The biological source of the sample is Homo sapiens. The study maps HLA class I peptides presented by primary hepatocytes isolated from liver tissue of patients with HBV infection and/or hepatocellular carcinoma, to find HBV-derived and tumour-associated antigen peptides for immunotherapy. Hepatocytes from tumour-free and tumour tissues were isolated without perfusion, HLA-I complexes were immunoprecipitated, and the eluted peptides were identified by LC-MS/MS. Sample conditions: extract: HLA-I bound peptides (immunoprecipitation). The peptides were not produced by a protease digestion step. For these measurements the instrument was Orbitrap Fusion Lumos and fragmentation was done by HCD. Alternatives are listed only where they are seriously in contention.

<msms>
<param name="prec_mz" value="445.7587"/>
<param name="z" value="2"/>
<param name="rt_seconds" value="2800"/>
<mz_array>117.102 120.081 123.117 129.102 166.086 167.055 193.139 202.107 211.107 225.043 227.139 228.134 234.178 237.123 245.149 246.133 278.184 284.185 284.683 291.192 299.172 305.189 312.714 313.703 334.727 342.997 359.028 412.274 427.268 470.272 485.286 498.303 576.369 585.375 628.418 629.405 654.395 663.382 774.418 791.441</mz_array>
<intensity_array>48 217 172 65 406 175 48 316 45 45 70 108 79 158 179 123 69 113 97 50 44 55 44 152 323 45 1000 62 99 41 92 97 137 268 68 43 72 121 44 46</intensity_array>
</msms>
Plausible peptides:
1) VQKNIAAF, high, 99%
Elemental formula: C41H67N11O11
Calculated mass: 889.5022 Da
Precursor error: +0.8 ppm
Explained intensity: 26%
Cleavages seen: 5 of 7
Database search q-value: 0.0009
Protein match: Cholinesterase (BCHE, P06276)
Location: 206-213
Taxon: Homo sapiens
Order taken from the database: K3-N4, I5-A6
Identified fragments:
166.086: y(1)
120.081: imm(F)
237.123: y(2)
663.382: y(6)
228.134: b(2)
427.268: KNIA internal
654.395: b(6)
791.441: y(7)
211.107: b(2)-NH3
774.418: y(7)-NH3
299.172: NIA internal
470.272: b(4)